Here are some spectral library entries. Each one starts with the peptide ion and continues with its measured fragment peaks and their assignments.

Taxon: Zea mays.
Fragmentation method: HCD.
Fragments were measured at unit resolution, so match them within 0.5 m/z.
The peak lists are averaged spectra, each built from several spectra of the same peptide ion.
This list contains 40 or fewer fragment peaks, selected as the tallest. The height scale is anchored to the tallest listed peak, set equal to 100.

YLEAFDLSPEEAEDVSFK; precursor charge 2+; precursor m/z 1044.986
129.36  9 / 136.00  42 / 147.17  9 y(1) / 201.11  11 / 243.16  10 /
249.20  52 a(2) / 277.19  37 b(2) / 294.20  9 y(2) / 314.20  17 / 334.23  11 /
356.25  10 / 381.27  19 y(3) / 406.25  23 b(3) / 445.23  12 / 463.26  11 y(4)-NH3 /
477.30  15 b(4) / 480.42  20 y(4) / 556.34  9 / 576.23  11 / 595.36  15 y(5) /
596.37  10 / 643.41  8 / 671.39  22 / 724.44  13 y(6) / 758.42  9 /
770.45  9 / 795.48  15 y(7) / 857.47  12 / 924.49  11 y(8) / 1150.60  100 y(10) /
1151.60  30 y(10) 13C / 1237.66  64 y(11) / 1238.68  25 y(11) 13C / 1350.76  23 y(12) / 1351.72  10 y(12) 13C /
1465.76  25 y(13) / 1466.73  15 y(13) 13C / 1612.79  15 y(14) / 1613.84  11 y(14) 13C / 1683.93  9 y(15)
Confidence: very strong

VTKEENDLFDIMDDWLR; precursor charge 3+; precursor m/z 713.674
173.17  6 a(2) / 201.13  20 b(2) / 217.21  6 / 263.14  10 / 362.13  5 /
442.62  5 / 451.34  6 / 458.37  7 b(4) / 474.34  44 y(3) / 475.38  10 y(3) 13C /
587.48  7 b(5) / 589.41  37 y(4) / 590.39  12 y(4) 13C / 596.55  5 b(10)^2 / 616.37  8 /
701.43  6 b(6) / 704.45  61 y(5) / 705.44  19 y(5) 13C / 729.46  8 / 799.47  5 b(7)-NH3 /
816.47  35 b(7) / 817.46  14 / 835.45  100 y(6) / 836.44  36 y(6) 13C / 837.53  8 /
911.56  6 b(8)-H2O / 912.48  8 b(8)-NH3 / 929.55  17 b(8) / 930.56  8 / 948.56  38 y(7) /
949.56  16 y(7) 13C / 991.54  8 / 1063.56  53 y(8) / 1064.56  24 y(8) 13C / 1065.58  6 /
1092.65  5 / 1191.62  28 b(10) / 1192.62  16 b(10) 13C / 1210.65  25 y(9) / 1211.64  14 y(9) 13C
Confidence: very strong

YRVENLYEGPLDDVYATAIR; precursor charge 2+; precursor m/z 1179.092
135.99  15 / 175.08  38 y(1) / 303.26  20 b(2)-NH3 / 320.27  14 b(2) / 531.31  15 b(4)-NH3 /
548.41  28 b(4) / 758.53  12 b(6)-NH3 / 775.66  20 b(6) or y(7)-H2O / 793.55  100 y(7) / 794.52  44 y(7) 13C /
908.56  87 y(8) / 909.63  46 y(8) 13C / 910.67  14 / 938.55  13 b(7) / 939.67  11 /
1039.65  10 a(8) / 1040.68  10 / 1067.60  67 b(8) / 1068.62  40 b(8) 13C / 1124.64  18 b(9) /
1157.41  33 / 1158.30  16 / 1162.28  12 / 1170.57  84 p-H2O^2 / 1171.30  51 /
1181.46  41 / 1233.79  14 y(11) / 1290.76  84 y(12) / 1291.77  56 y(12) 13C / 1419.78  10 y(13) /
1420.79  12 / 1449.86  65 b(12) / 1450.85  42 b(12) 13C / 1451.79  13 / 1564.84  60 b(13) /
1565.86  64 y(14)-NH3 / 1566.86  16 y(14)-NH3 13C / 1582.96  23 y(14) / 1583.96  14 y(14) 13C / 1811.02  14
Confidence: very strong

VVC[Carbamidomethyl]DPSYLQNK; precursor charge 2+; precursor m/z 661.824
129.40  9 / 133.87  21 / 135.97  5 / 147.15  5 y(1) / 157.06  5 /
171.18  67 a(2) / 185.09  14 / 199.16  19 b(2) / 226.18  5 / 230.07  10 /
243.17  5 y(2)-H2O / 244.12  4 / 248.07  5 / 261.22  10 y(2) / 276.10  28 /
348.21  6 / 359.34  5 b(3) / 371.29  9 y(3)-H2O / 372.26  11 y(3)-NH3 / 375.16  7 /
389.25  11 y(3) / 425.33  14 y(7)^2 / 433.35  5 / 461.38  5 / 502.38  16 y(4) /
589.39  9 / 665.41  10 y(5) / 704.47  5 / 736.41  6 / 737.45  8 /
752.48  11 y(6) / 831.51  5 y(7)-H2O / 832.52  9 y(7)-NH3 / 849.54  100 y(7) / 850.56  28 y(7) 13C /
964.56  21 y(8) / 965.55  5 y(8) 13C / 1107.56  5 y(9)-NH3 / 1124.57  32 y(9) / 1125.58  12 y(9) 13C
Confidence: very strong